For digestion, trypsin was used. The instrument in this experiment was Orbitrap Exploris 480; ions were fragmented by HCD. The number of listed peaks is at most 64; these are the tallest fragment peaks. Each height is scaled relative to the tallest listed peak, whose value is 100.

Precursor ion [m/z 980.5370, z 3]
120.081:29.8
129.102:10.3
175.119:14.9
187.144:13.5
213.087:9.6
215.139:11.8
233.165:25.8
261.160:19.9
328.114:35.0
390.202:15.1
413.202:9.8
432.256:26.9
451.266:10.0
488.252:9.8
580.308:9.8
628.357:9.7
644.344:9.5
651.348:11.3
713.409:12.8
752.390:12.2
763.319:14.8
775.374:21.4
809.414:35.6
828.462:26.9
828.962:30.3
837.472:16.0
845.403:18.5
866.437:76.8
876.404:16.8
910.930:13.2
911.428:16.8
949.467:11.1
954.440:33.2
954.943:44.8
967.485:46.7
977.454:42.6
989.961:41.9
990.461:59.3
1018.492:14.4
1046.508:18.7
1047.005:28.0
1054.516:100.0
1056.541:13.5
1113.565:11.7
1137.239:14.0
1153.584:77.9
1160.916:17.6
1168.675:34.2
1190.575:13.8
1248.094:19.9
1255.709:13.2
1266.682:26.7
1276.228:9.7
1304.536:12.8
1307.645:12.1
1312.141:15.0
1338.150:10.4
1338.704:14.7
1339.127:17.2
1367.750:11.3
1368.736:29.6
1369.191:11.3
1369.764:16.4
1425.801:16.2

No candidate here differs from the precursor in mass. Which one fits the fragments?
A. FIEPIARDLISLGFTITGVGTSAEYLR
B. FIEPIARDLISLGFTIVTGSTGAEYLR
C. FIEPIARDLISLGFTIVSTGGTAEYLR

Option C. Matched fragment ions of the b and y series: 14 for A, 16 for B and 19 for C.

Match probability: 0.99
Ions assigned:
y1: 175.119
y3: 451.266
y4: 580.308
y5: 651.348
y6: 752.390
y7: 809.414
y8: 866.437
y9: 967.485
y10: 1054.516
y11: 1153.584
y12: 1266.682
b2: 261.160
b3: 390.202
b10: 1168.675
b11: 1255.709
b11++: 628.357
b13: 1425.801
b13++: 713.409
b15++: 837.472
y9-H2O: 949.467
b15-H2O++: 828.462
b15-NH3++: 828.962
a2: 233.165
int(TI-CO): 187.144
int(TI): 215.139
imm F: 120.081